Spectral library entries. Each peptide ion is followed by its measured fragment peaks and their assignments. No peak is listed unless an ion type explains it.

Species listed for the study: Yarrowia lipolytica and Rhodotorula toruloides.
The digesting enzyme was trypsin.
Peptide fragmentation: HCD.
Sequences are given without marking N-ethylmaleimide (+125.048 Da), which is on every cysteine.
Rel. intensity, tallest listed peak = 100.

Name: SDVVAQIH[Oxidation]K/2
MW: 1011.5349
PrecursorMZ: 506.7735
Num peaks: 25
110.071 4 imm. H
129.102 5 y1-H2O
147.112 5 y1
171.149 10 internal VV-CO
175.071 10 a2
199.144 5 internal VV
200.103 4 internal AQ
203.066 23 b2
274.140 5 a3
283.141 4 y2-NH3
300.166 7 y2
302.134 51 b3
356.210 3 y6++
373.209 3 a4
401.203 9 b4
405.745 8 y7++
413.250 14 y3
472.239 3 b5
523.299 11 y4-H2O
524.282 12 y4-NH3
541.308 13 y4
612.345 100 y5
711.413 80 y6
810.480 27 y7
925.514 3 y8
Confidence in the match: 90%

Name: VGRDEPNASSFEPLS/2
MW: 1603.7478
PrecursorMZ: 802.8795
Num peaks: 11
120.080 13 imm. F
316.185 39 y3
557.268 11 b5
768.364 9 b7
839.403 13 b8
926.446 12 b9
995.464 10 b10-H2O
1013.469 13 b10
1160.537 14 b11
1261.577 21 a12
1289.573 100 b12
Confidence in the match: 99%

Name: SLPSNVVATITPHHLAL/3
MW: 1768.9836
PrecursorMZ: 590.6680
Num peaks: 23
132.101 4 y1
173.127 100 a2
185.091 5 internal PS
201.122 20 b2
299.134 14 internal PSN
344.200 7 y6++
394.723 5 y7++
398.202 29 internal PSNV
453.281 7 y4
497.270 18 internal PSNVV
523.962 70 y15+++
556.297 5 internal PHHLA
568.307 13 internal PSNVVA
586.840 5 y11++
687.393 39 y6
736.914 6 y14++
776.435 7 y15-H2O++
785.440 57 y15++
788.440 27 y7
901.523 10 y8
1002.572 16 y9
1073.608 33 y10
1172.676 21 y11
Confidence in the match: 99%

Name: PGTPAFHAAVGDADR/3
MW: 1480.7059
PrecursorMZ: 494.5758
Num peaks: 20
110.070 97 imm. H
127.086 19 a2
155.081 76 b2
169.097 17 internal PA
175.118 62 y1
256.128 51 b3
354.676 53 b7++
361.182 49 y3
390.194 26 b8++
425.713 22 b9++
456.220 38 y9++
488.906 61 p-NH3+++
533.232 80 y5
553.277 18 b6-H2O
571.286 21 b6
613.799 61 y12++
632.299 59 y6
703.339 97 y7
774.377 100 y8
911.435 32 y9
Confidence in the match: 99%